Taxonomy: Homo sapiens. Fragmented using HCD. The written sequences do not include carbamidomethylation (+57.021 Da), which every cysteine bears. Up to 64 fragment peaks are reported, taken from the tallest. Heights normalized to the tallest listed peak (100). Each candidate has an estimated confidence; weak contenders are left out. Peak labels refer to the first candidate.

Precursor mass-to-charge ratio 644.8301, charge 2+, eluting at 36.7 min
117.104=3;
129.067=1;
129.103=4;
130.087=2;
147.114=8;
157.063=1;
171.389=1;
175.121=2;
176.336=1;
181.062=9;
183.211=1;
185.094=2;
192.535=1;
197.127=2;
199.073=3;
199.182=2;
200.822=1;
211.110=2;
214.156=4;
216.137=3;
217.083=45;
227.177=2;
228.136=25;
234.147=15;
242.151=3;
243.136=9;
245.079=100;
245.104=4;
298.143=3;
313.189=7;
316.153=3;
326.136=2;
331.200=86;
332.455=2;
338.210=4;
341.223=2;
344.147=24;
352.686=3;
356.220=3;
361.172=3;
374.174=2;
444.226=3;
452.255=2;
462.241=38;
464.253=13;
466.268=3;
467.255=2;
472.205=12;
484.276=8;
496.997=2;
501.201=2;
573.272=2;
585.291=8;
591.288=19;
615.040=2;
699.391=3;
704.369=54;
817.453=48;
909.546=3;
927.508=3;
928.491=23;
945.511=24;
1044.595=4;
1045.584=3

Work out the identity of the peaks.
129.10: y1-H2O | 130.09: y1-NH3 | 147.11: y1 | 185.09: int(PS) | 199.18: int(IL-CO) | 214.16: int(QI-CO) | 216.14: y2-H2O | 217.08: a2 | 227.18: int(IL) | 228.14: int(VQ) | 234.15: y2 | 242.15: int(QI) | 243.14: int(LE) | 245.08: b2 | 313.19: y3-H2O | 316.15: a3 | 326.14: b3-H2O | 331.20: y3 | 338.21: int(ILE-H2O) | 341.22: int(VQI) | 344.15: b3 | 352.69: y6++ | 356.22: int(ILE) | 444.23: y4-H2O | 462.24: y4 | 464.25: y8-H2O++ | 472.21: b4 | 484.28: int(QILE) | 573.27: y5-H2O | 585.29: b5 | 591.29: y5 | 704.37: y6 | 817.45: y7 | 927.51: y8-H2O | 928.49: y8-NH3 | 945.51: y8

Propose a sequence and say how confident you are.
1. DEVQILEMPSK (almost certain)